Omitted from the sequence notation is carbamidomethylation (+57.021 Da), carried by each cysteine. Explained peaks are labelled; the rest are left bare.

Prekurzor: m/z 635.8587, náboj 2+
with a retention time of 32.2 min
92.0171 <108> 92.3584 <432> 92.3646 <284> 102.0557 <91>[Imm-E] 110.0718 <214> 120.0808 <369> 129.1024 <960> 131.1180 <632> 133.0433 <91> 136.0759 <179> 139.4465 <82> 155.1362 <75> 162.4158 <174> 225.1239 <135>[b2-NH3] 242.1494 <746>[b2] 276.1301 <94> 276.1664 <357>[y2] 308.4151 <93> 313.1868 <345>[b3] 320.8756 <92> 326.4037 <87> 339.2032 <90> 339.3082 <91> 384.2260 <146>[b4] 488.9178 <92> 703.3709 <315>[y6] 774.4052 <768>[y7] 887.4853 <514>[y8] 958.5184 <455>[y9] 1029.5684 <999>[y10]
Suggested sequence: LQAAIANAIETR
Certainty: very strong
Modifications: none | Theoretical neutral mass: 1269.7041 Da | Mass error: -1.0 ppm | Bond coverage: 6 of 11 | Source protein: Tumor-associated calcium signal transducer 2 (TACD2, B5XFC3) | Observed mass: 1269.703 Da | Order not shown by the fragments: L1-Q2, N7-E10, T11-R12

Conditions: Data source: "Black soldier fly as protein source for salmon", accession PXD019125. Sample species: Salmo salar. Experimental condition: material: skin mucus; time: 7 weeks of feeding. Proteolysis: trypsin. Fragment spectra were generated by HCD and measured on Q Exactive.